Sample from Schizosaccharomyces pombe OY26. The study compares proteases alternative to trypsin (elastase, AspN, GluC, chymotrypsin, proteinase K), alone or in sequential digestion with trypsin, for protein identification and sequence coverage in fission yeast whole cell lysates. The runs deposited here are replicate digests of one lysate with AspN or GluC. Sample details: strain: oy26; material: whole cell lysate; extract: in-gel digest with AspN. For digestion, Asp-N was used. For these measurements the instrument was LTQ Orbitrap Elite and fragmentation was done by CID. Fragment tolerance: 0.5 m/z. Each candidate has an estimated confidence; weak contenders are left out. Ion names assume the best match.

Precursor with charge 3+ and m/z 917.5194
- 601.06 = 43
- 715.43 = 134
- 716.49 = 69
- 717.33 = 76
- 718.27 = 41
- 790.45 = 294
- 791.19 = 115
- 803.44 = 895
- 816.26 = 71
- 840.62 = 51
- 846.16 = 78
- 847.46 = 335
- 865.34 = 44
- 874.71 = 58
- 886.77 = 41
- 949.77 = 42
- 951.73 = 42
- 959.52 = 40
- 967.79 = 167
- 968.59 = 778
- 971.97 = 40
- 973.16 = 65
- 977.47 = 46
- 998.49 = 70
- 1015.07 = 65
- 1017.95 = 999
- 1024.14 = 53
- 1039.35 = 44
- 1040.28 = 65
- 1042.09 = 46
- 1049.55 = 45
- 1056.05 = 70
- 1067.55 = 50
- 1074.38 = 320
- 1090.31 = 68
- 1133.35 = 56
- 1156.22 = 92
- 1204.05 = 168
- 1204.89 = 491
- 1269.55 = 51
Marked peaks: y6 = 715.43, y15++ = 790.45, y16++ = 847.46, y18++ = 967.79, y19++ = 1017.95, y20++ = 1074.38, b6 = 717.33, b7 = 816.26, y22+++ or b15-H2O++ = 803.44, b22++ or y22++ = 1204.05, y6 isotope = 716.49, b6 isotope = 718.27
Putative peptide: DVEPYLVELLPAVIAKVADKQNAVR
How sure: probable, 90%
Other possibilities: none in contention
Theoretical neutral mass: 2749.5378 Da; Error: -0.5 ppm; Bonds covered: 6 of 24; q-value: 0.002; Protein's organism: Schizosaccharomyces pombe; Order not shown by the fragments: D1-Y5, E8-L9, P11-D19, K20-R25